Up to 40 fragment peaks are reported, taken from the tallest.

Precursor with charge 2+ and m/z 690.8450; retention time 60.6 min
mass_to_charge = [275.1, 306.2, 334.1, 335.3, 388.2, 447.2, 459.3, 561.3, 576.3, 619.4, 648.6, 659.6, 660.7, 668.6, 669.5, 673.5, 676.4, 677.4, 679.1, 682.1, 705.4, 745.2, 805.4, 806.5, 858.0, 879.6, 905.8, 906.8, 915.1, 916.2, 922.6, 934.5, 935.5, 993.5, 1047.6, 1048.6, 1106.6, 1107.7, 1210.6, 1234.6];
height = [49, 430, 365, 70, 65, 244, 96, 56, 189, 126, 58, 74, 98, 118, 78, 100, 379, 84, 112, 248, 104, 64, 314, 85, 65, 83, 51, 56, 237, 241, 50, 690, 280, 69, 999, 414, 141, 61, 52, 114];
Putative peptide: (cam)-LYIEEGC(cam)AIQK [85%]; alternatively something unlisted [15%]
Formula: C60H97N15O20S | Theoretical neutral mass: 1379.6755 Da | Precursor mass error: -0.0 ppm | Matched intensity: 78% | From protein: Succinate--CoA ligase [ADP-forming] subunit beta (sucC, A6QGE5) | Location: 96-106 | Organism: Staphylococcus aureus
Matched peaks:
m/z 275.1: y2
m/z 306.2: a2
m/z 334.1: b2
m/z 388.2: y3
m/z 447.2: b3
m/z 459.3: y4
m/z 576.3: b4
m/z 619.4: y5
m/z 676.4: y6
m/z 677.4: y6 isotope
m/z 682.1: p-H2O++
m/z 705.4: b5
m/z 805.4: y7
m/z 806.5: y7 isotope
m/z 922.6: b7
m/z 934.5: y8
m/z 935.5: y8 isotope
m/z 993.5: b8
m/z 1047.6: y9
m/z 1048.6: y9 isotope
m/z 1106.6: b9
m/z 1107.7: b9 isotope
m/z 1210.6: y10
m/z 1234.6: b10

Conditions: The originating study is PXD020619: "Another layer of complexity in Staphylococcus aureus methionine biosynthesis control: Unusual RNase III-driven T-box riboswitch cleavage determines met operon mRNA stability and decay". The analysed material came from Staphylococcus aureus subsp. aureus str. Newman. Recorded for this sample: strain: Newman; material: cells; medium: chemically defined medium without methionine; treatment: methionine addition after methionine deprivation; dose: 10 mM methionine; time: 60 min after methionine addition; method: Orbitrap Elite, label-free. The peptides result from digestion with trypsin. These are CID spectra. Low-resolution MS/MS; allow 0.5 m/z on fragment masses.